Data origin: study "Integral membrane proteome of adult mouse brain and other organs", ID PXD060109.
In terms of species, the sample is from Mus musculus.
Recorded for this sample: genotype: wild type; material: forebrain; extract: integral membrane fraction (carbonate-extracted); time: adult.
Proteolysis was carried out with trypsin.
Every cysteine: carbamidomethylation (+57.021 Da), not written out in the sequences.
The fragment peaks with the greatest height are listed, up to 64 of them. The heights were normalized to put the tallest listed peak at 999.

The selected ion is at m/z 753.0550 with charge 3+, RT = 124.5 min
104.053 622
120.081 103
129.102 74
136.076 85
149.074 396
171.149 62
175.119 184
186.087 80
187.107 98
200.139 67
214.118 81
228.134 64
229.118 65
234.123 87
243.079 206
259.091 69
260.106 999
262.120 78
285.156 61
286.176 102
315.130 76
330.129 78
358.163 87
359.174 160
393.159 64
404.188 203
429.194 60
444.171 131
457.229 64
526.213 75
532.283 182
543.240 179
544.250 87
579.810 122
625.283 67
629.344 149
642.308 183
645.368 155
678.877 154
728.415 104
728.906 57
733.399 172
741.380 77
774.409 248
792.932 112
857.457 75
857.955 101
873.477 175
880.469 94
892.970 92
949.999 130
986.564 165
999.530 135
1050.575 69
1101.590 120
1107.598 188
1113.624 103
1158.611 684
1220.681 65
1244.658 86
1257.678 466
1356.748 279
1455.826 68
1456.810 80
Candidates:
  MQVNAEEVVVGDLVEIKGGDR (0.99)
Mods: none | Chemical formula: C95H161N27O34S | Calculated monoisotopic mass: 2256.1420 Da | Intensity explained: 72% | Precursor neutral mass: 2256.143 Da | Order not shown by the fragments: M1-Q2, G18-D20
Assignments:
104.053  imm M
175.119  y1
186.087  internal NA
200.139  internal QV-CO
214.118  internal VN
228.134  internal QV
229.118  internal EV
243.079  b2-NH3
259.091  internal EE
260.106  b2
285.156  internal VNA
315.130  internal NAE
330.129  internal AEE
358.163  internal EEV
359.174  b3
404.188  y4
444.171  internal NAEE
457.229  internal EEVV
532.283  y5
544.250  b5
579.810  y11^2
629.344  y12^2
645.368  y6
678.877  y13^2
728.415  y14^2
774.409  y7
792.932  y15^2
857.457  y16^2
857.955  y16^2 iso1
873.477  y8
892.970  y17^2
949.999  y18^2
986.564  y9
999.530  y19^2
1101.590  y10
1158.611  y11
1257.678  y12
1356.748  y13
1455.826  y14
Further peaks fit a co-eluting peptide: SVVIGGLFPGIQYR, charge 2, m/z 753.43; its peaks: b2 187.107, b3 286.176, y6 733.399, y7 880.469, y9 1050.575, y10 1107.598, y11 1220.681